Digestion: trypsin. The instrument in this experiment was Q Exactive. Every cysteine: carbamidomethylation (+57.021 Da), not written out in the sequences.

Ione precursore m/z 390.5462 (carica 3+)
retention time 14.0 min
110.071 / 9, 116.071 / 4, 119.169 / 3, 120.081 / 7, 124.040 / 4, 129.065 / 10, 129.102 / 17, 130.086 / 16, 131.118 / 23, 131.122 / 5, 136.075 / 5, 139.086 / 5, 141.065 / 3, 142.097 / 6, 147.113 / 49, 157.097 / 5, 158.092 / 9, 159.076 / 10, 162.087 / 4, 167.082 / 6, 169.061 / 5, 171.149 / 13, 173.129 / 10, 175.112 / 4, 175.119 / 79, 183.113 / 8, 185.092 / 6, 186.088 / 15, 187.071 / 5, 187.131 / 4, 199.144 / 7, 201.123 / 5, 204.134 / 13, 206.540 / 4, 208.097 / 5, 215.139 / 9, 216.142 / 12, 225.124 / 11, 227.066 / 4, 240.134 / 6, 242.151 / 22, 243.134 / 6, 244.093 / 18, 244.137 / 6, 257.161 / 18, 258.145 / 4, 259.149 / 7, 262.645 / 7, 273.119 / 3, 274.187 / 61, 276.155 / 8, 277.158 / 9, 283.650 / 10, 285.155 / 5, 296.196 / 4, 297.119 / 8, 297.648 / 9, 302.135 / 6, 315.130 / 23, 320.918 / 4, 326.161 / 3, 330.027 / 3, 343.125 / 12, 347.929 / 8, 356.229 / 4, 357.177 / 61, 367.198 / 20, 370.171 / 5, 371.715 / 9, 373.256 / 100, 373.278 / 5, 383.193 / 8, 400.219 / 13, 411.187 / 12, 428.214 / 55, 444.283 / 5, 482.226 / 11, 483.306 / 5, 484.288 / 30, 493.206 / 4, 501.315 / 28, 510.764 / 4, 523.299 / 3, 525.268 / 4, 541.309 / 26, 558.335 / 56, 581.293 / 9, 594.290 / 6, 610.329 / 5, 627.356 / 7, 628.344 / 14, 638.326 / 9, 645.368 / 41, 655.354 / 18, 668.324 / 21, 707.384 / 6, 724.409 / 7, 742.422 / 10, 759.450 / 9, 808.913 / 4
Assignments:
* 175.119 = y1+
* 274.187 = y2+
* 373.256 = y3+
* 187.131 = y3++
* 501.315 = y4+
* 558.335 = y5+
* 645.368 = y6+
* 742.422 = y7+
* 371.715 = y7++
* 242.151 = b2+
* 357.177 = b3+
* 428.214 = b4+
* 525.268 = b5+
* 158.092 = y1-NH3+
* 257.161 = y2-NH3+
* 356.229 = y3-NH3+
* 483.306 = y4-H2O+
* 484.288 = y4-NH3+
* 541.309 = y5-NH3+
* 627.356 = y6-H2O+
* 628.344 = y6-NH3+
* 724.409 = y7-H2O+
* 225.124 = b2-NH3+
* 411.187 = b4-NH3+
* 594.290 = b6-H2O+
* 400.219 = a4+
* 157.097 = internal PS-CO
* 159.076 = internal DA-CO
* 167.082 = internal PS-H2O
* 171.149 = internal VV-CO
* 185.092 = internal PS
* 186.088 = internal GQ
* 187.071 = internal DA
* 199.144 = internal VV
* 244.093 = internal QD
* 273.119 = internal SGQ
* 285.155 = internal GQV
* 315.130 = internal QDA
* 370.171 = internal PSGQ
Peptide call: LQDAPSGQVVR
Confidence: 99%
Modified residues: none | Theoretical neutral mass: 1168.6200 Da | Precursor mass error: -2.8 ppm | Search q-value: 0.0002 | Precursor neutral mass: 1168.617 Da | Residues whose order the peaks leave open: L1-Q2